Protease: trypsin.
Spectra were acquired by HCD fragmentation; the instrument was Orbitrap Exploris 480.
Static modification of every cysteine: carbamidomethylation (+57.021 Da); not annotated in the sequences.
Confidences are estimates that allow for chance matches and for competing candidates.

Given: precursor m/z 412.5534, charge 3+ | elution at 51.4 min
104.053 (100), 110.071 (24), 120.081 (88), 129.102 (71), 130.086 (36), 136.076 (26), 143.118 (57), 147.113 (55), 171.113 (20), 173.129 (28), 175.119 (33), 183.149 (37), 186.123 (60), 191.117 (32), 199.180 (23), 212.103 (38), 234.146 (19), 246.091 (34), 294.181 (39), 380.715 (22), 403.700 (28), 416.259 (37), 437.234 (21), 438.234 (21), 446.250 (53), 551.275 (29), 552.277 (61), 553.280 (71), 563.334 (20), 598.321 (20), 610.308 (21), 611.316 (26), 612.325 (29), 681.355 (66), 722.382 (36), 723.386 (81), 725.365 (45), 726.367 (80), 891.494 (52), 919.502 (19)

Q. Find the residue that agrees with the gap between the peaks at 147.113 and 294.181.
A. The spacing of 147.068 matches phenylalanine (F), whose residue mass is 147.068.

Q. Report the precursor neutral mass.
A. The calculation (m/z − 1.00728) × 3 returns 1234.638 Da.

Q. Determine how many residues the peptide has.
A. Residue count: 11.

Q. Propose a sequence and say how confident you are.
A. MNVPISGKDFK (99%)

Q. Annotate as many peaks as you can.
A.
- imm. M, 104.053
- imm. F, 120.081
- y1-18, 129.102
- y1-17, 130.086
- y1, 147.113
- b2, 246.091
- y2, 294.181
- y8^2, 446.250
- internal-PISGKD, 598.321
- y6, 681.355
- y8, 891.494

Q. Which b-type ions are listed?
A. b2.

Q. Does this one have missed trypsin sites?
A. Yes, 1: after K8.

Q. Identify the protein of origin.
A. Inositol-3-phosphate synthase (HMPREF2531_00913, A0A139LSI7, Bacteroides intestinalis), residues 235 to 245; the same sequence is also encoded elsewhere (other genes: 5).